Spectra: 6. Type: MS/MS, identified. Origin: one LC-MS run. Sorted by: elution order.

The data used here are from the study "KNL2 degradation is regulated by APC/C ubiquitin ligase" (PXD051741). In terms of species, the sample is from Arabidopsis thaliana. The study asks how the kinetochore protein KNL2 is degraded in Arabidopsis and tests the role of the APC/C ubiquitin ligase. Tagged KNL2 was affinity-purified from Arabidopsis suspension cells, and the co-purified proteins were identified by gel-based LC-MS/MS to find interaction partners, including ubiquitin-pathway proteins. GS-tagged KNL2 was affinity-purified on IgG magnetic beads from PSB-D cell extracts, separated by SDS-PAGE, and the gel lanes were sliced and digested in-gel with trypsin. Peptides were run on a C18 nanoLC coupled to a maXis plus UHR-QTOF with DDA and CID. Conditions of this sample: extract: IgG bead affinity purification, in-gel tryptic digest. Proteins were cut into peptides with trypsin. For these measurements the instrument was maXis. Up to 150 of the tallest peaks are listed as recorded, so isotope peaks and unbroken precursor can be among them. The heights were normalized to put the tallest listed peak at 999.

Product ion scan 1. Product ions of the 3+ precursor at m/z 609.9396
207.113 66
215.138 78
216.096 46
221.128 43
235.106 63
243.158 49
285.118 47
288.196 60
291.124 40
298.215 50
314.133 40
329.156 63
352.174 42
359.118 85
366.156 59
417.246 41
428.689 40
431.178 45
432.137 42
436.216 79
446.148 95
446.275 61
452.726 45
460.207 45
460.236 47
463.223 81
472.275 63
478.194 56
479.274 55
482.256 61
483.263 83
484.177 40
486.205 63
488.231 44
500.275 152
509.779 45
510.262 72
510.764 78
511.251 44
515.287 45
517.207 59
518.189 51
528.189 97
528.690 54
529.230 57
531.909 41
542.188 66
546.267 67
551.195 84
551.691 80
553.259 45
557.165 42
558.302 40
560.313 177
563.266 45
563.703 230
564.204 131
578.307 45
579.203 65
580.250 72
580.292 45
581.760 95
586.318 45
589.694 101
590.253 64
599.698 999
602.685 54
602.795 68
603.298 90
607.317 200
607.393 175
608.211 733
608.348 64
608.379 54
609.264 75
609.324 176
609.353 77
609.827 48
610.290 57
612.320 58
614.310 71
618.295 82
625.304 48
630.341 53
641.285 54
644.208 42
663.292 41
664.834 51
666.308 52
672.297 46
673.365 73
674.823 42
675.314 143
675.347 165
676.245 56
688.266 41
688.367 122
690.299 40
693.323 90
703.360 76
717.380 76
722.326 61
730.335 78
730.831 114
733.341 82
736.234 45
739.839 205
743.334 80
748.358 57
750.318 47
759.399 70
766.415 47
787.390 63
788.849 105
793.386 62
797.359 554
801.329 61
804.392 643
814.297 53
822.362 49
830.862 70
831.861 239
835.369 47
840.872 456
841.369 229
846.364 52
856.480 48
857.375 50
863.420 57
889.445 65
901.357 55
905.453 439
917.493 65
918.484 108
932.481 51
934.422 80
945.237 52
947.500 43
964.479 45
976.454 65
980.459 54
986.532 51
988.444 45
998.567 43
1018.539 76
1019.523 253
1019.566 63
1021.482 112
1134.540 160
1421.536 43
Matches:
1. FSDENTDSKEDNWLK (prob. 0.99)
Order not fixed by the main ion series: W13-K15
Fragment ions:
207.11  a2
235.11  b2
359.12  int DEN
446.15  int SDEN
446.28  y3
510.26  y8++
510.76  y8++ 13C
560.31  y4
618.30  y10++
666.31  y11-H2O++
675.31  y11++
675.35  y5
676.25  b6-H2O
730.83  y12-H2O++
739.84  y12++
788.85  y13-NH3++
797.36  y13++
804.39  y6
831.86  y14-H2O++
840.87  y14++
841.37  y14++ 13C
932.48  y7
1019.52  y8
1134.54  y9

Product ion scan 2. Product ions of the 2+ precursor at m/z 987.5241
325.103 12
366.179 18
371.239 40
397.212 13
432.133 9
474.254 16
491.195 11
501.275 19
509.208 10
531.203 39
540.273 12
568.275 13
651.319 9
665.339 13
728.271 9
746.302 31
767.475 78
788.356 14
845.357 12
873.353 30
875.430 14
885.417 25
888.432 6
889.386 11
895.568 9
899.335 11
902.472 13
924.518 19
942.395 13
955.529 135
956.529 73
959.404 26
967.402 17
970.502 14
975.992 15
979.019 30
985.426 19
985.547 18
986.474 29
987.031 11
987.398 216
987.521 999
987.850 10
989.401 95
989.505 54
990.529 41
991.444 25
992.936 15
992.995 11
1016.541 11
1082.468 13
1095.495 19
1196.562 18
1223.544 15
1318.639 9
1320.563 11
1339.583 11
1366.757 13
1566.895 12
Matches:
1. M[Oxidation]M[Oxidation]LTVDENLKPLSVPVR (prob. 0.90)
Order not fixed by the main ion series: M1-L3, D6-L9, P11-V14, P15-R17
Fragment ions:
371.24  y3
491.20  b4-H2O
509.21  b4
767.48  y7
895.57  y8
979.02  prec-NH3++
987.52  prec++
1366.76  y12
1566.90  y14

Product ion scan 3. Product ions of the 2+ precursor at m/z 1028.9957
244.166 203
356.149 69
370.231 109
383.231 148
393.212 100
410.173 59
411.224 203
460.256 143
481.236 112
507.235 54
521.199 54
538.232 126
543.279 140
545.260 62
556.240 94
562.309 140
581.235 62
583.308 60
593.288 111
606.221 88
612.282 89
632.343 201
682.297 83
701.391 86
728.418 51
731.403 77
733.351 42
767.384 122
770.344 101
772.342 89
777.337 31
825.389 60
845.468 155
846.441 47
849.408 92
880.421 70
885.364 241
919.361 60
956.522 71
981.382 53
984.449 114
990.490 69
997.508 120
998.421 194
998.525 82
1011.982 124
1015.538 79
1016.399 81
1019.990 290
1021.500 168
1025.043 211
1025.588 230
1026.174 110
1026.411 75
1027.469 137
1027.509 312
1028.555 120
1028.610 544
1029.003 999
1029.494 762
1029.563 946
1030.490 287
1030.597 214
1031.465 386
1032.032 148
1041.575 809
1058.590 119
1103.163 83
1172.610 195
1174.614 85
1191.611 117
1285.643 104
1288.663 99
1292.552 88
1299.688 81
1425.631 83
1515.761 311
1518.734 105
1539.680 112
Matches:
1. FASSYSQNMPVNVAM[Oxidation]GIPK (prob. 0.90)
Order not fixed by the main ion series: F1-Y5, S6-N8, P10-V11, A14-I17, P18-K19
Fragment ions:
244.17  y2
538.23  b5-H2O
556.24  b5
632.34  y6
731.40  y7
845.47  y8
885.36  b8
998.42  b9-H2O
1016.40  b9
1019.99  prec-H2O++
1041.58  y10
1172.61  y11
1425.63  b13

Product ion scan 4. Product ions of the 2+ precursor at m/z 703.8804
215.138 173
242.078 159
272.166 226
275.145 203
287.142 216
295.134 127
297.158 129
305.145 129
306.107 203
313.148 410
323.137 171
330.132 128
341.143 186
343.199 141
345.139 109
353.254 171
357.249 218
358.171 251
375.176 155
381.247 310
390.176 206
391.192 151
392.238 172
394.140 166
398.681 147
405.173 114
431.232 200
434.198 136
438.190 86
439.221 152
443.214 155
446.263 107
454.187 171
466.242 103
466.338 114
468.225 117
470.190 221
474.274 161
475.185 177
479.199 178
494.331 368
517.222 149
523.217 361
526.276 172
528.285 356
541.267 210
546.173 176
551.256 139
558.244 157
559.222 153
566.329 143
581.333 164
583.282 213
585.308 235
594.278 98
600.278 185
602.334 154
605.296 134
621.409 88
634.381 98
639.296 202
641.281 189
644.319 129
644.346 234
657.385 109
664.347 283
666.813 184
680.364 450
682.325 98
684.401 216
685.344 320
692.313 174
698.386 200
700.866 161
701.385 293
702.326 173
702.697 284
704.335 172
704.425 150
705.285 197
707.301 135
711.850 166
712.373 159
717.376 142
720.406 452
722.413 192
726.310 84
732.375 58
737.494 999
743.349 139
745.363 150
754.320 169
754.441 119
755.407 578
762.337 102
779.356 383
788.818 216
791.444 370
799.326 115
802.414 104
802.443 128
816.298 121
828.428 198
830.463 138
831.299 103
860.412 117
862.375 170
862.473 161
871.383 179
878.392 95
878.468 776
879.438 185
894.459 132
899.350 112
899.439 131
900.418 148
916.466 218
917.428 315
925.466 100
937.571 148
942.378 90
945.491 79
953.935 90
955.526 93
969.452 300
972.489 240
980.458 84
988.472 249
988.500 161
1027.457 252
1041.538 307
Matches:
1. [Gln->pyro-Glu]-QQTEAEPLGLLPK (prob. 0.85)
Order not fixed by the main ion series: Q1-T3, A5-E6, P7-L10, L11-K13
Fragment ions:
313.15  a3
323.14  b3-H2O
341.14  b3
357.25  y3
470.19  b4
523.22  b5-H2O
737.49  y7
937.57  y9

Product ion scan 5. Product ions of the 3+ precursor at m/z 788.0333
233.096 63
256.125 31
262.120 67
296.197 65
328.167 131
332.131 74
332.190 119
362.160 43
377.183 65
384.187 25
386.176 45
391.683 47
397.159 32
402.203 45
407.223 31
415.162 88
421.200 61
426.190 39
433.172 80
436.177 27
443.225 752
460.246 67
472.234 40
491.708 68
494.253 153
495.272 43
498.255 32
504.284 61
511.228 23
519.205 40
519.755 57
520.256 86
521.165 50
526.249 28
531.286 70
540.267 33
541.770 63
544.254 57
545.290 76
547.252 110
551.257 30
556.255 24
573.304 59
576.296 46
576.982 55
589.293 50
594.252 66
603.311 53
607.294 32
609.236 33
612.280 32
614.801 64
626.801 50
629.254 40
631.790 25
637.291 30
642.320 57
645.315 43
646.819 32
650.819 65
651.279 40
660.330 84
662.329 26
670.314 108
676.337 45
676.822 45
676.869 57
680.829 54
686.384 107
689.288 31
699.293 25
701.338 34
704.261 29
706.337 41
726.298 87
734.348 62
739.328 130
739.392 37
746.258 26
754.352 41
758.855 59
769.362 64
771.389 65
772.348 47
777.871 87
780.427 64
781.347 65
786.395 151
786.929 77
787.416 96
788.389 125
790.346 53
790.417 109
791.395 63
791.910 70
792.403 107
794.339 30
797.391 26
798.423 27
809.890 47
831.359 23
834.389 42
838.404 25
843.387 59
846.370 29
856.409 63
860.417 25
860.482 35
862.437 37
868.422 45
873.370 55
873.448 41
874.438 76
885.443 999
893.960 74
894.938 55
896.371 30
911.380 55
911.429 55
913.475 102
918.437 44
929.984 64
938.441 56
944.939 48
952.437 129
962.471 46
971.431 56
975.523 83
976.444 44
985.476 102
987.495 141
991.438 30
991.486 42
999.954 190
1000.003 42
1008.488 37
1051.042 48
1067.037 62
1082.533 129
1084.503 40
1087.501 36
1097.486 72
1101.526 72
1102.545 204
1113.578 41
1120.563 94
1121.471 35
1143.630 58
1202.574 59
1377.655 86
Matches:
1. MTLGYC[Carbamidomethyl]FIEFNTPQEAQNAK (prob. 0.90)
Order not fixed by the main ion series: M1-T2, L3-C6, I8-T12, P13-Q14, N18-K20
Fragment ions:
233.10  b2
328.17  b3-H2O
332.19  y3
443.23  y8++
460.25  y4
531.29  y5
541.77  y10-H2O++
642.32  y6-H2O
660.33  y6
726.30  b6
809.89  y14-H2O++
868.42  y8-NH3
873.37  b7
885.44  y8
971.43  y16-H2O++
999.95  y17-H2O++
1082.53  y10-H2O
1097.49  b9-H2O

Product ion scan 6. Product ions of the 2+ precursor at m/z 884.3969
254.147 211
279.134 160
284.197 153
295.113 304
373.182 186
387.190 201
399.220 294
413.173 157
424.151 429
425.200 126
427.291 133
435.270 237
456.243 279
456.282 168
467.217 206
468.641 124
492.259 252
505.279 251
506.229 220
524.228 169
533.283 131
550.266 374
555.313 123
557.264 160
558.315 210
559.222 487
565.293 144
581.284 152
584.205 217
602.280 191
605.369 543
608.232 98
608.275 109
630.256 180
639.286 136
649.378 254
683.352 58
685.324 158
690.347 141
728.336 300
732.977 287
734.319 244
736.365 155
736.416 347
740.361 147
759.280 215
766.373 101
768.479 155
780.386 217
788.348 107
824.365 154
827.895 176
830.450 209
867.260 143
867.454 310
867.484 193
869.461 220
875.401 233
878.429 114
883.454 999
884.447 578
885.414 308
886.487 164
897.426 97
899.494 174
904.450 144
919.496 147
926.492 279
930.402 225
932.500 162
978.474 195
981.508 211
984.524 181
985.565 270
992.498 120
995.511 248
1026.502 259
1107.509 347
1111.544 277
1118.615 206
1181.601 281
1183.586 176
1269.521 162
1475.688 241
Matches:
1. FM[Oxidation]EYADQMMGLFLR (prob. 0.99)
Order not fixed by the main ion series: F1-M2, Y4-D6, G10-L11, F12-R14
Fragment ions:
295.11  b2
424.15  b3
435.27  y3
605.37  y5
728.34  y12-H2O++
736.42  y6
867.45  y7
875.40  prec-H2O++
978.47  y8-NH3
995.51  y8
1269.52  b11-CH4SO